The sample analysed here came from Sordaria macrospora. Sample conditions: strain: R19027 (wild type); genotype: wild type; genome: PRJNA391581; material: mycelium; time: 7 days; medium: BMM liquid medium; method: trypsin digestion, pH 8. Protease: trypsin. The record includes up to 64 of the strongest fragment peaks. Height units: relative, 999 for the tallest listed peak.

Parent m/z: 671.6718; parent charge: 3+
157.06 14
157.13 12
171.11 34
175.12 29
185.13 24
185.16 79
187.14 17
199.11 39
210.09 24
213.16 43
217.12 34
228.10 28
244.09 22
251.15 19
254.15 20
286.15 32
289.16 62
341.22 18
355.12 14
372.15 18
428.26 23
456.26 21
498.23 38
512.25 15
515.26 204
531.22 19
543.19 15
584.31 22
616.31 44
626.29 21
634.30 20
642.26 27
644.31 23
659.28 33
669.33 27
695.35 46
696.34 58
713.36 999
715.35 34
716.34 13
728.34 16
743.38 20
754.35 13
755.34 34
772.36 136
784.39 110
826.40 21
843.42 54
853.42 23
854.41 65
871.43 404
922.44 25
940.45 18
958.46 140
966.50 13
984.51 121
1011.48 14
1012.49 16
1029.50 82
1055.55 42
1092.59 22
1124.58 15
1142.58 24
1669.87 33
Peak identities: 713.36 y6, 871.43 b8, 515.26 y4, 958.46 y9, 772.36 b7, 984.51 b9, 784.39 y7, 1029.50 y10, 185.16 a2, 854.41 b8-NH3, 289.16 y2, 695.35 y6-H2O, 616.31 y5, 213.16 b2, 1055.55 b10, 199.11 int PT, 498.23 y4-NH3, 755.34 b7-NH3, 171.11 int PT-CO, 175.12 y1, 1142.58 b11, 185.13 int LA, 853.42 b8-H2O, 244.09 int QD, 584.31 b5, 940.45 y9-H2O, 341.22 b3, 372.15 int QDQ, 1124.58 b11-H2O, 1011.48 y10-H2O, 754.35 b7-H2O, 157.13 int LA-CO
Rank 1: LVQDQMGVLASSAPTPENR (99%)
Modifications: none
Theoretical neutral mass: 2011.9997 Da
Mass error: -3.0 ppm
Cleavages seen: 14 of 18
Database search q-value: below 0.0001
From protein: RING-type domain-containing protein (SMACR_03886, A0A8S8ZMA0)
Organism: Sordaria macrospora